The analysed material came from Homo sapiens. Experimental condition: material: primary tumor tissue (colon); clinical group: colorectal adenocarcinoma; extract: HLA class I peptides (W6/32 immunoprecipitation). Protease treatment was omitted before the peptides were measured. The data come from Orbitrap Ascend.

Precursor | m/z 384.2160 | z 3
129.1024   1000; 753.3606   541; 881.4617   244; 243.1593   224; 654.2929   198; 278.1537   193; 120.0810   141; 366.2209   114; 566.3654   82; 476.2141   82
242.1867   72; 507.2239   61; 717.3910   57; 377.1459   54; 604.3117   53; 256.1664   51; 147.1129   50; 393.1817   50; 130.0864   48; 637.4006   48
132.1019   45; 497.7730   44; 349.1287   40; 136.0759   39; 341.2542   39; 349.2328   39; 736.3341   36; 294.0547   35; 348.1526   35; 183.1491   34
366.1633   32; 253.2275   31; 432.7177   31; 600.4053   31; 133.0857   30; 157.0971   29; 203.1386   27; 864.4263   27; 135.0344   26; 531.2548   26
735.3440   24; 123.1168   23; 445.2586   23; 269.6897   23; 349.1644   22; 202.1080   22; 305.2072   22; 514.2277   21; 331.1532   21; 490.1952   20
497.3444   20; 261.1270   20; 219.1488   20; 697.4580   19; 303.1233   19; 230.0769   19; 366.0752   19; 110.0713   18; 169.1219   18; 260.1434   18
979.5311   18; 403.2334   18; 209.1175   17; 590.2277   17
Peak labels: 147.11 (y1 +K), 278.15 (y2 +M), 393.18 (y3 +D), 507.22 (y4 +N), 654.29 (y5 +F), 753.36 (y6 +V), 881.46 (y7 +K), 497.77 (y8 2+ +I), 157.10 (b2 +GV), 497.34 (b5 +IKV), 130.09 (y1-NH3), 260.14 (y2-H2O), 261.13 (y2-NH3), 490.20 (y4-NH3), 735.34 (y6-H2O), 736.33 (y6-NH3), 864.43 (y7-NH3), 432.72 (y7-NH3 2+), 129.10 (a2), 242.19 (a3), 230.08 (internal ND), 341.25 (internal VIK), 377.15 (internal FND), 476.21 (internal VFND), 120.08 (imm(F))
Top hit: GVIKVFNDMK
How sure: secure
Formula: C52H87N13O14S
Monoisotopic mass: 1149.6216 Da
Error: +4.0 ppm
Share of listed intensity explained: 68%
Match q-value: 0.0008
Taxon: Homo sapiens